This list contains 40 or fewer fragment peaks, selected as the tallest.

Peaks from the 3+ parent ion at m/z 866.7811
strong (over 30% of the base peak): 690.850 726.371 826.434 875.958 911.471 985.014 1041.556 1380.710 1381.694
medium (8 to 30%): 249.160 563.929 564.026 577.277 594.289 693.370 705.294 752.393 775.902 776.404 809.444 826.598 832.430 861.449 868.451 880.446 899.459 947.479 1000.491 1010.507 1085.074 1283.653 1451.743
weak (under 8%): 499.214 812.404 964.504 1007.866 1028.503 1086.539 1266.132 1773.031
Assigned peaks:
1283.65 → y13+
1380.71 → y14+ +P
690.85 → y14++
1451.74 → y15+ +A
726.37 → y15++
775.90 → y16++ +V
826.43 → y17++ +T
875.96 → y18++ +V
911.47 → y19++ +A
985.01 → y20++ +F
1041.56 → y21++ +L
1085.07 → y22++ +S
947.48 → b10+
499.21 → b6-H2O+
776.40 → y16++ iso1
What it could be: {"SSGPTSLFAVTVAPPGARQGQQ(deam)QAGGK": "25%", "SSGPTSLFAVTVAPPGARQGQQQ(deam)AGGK": "25%", "SSGPTSLFAVTVAPPGARQGQ(deam)QQAGGK": "20%", "SSGPTSLFAVTVAPPGARQ(deam)GQQQAGGK": "20%"}
Same sequence; the site is what is uncertain.
Observed mass: 2597.321 Da

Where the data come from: The analysed material came from Homo sapiens. Enzyme: trypsin. Fragmented by HCD.